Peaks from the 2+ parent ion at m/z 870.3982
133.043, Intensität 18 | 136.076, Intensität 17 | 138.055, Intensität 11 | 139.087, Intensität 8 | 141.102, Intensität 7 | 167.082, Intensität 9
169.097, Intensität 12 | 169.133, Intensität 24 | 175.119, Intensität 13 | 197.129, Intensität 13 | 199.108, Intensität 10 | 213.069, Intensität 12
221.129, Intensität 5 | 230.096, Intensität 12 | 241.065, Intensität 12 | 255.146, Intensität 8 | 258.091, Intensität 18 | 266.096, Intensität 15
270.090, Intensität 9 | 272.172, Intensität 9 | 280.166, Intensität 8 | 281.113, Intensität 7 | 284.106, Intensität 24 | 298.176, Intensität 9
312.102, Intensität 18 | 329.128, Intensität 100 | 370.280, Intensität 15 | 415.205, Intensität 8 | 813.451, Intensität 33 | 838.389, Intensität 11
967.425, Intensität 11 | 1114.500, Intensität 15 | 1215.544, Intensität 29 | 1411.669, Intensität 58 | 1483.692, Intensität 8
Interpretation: C(cam)PAPVTFENGMYTPR
Estimated probability: 0.99
Runners-up: none close
Modified residues: carbamidomethylation on C1; Chemical formula: C76H114N20O23S2; Precursor error: +0.7 ppm; Bonds covered: 8 of 14; Precursor neutral mass: 1738.782 Da; Order taken from the database: C1-P2, P4-V5, N9-T13
Assigned peaks:
* 133.043 = a1
* 136.076 = imm. Y
* 141.102 = internal-PA-CO
* 169.097 = internal-PA
* 169.133 = internal-PV-CO
* 175.119 = y1
* 197.129 = internal-PV
* 199.108 = internal-TP
* 230.096 = a2
* 255.146 = y2-NH3
* 258.091 = b2
* 272.172 = y2
* 280.166 = internal-PVT-H2O
* 298.176 = internal-PVT
* 329.128 = b3
* 838.389 = y7
* 967.425 = y8
* 1114.500 = y9
* 1215.544 = y10
* 1411.669 = y12

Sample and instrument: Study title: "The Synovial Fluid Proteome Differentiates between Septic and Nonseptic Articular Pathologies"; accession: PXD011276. The sample was taken from Equus caballus. The study profiles the equine synovial fluid proteome to find protein markers that separate septic from non-septic joint disease, and osteoarthritis from osteochondrosis. Synovial fluid from clinically diagnosed horses and from healthy abattoir joints was compared by label-free quantitative proteomics. The runs here cover the healthy, osteoarthritis and osteochondrosis groups. Conditions of this sample: material: synovial fluid; health: osteochondrosis; extract: ProteoMiner low-abundance protein enrichment, on-bead tryptic digest. Protease: trypsin. Instrument | Q Exactive.